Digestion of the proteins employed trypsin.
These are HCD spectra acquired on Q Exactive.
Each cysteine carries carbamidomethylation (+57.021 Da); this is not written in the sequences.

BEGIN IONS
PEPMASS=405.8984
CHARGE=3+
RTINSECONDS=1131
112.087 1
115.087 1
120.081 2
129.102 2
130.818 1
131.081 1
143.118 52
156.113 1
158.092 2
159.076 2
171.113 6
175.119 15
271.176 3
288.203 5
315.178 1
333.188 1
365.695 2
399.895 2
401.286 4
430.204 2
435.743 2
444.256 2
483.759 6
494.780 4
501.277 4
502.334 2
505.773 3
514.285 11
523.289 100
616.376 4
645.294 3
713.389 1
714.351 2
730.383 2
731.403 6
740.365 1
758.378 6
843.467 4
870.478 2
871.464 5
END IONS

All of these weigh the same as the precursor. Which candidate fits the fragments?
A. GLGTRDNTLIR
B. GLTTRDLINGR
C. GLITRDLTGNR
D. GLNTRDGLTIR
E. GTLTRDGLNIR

Option A. Matched b and y ions stand at 11 for A, 4 for B, 4 for C, 6 for D and 4 for E.

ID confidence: 99%
Peak identities: immonium R-NH3 at 112.09 | int. GT-CO at 131.08 | a2+ at 143.12 | y1-NH3+ at 158.09 | int. GT at 159.08 | b2+ at 171.11 | y1+ at 175.12 | y2-NH3+ at 271.18 | y2+ at 288.20 | int. GTR at 315.18 | p-H2O+++ at 399.90 | y3+ at 401.29 | int. GTRD at 430.20 | y7-NH3++ at 435.74 | y7++ at 444.26 | y8++ at 494.78 | y4+ at 502.33 | y9-H2O++ at 514.29 | y9++ at 523.29 | y5+ at 616.38 | y6-H2O+ at 713.39 | b7+ at 714.35 | y6+ at 731.40 | y7-NH3+ at 870.48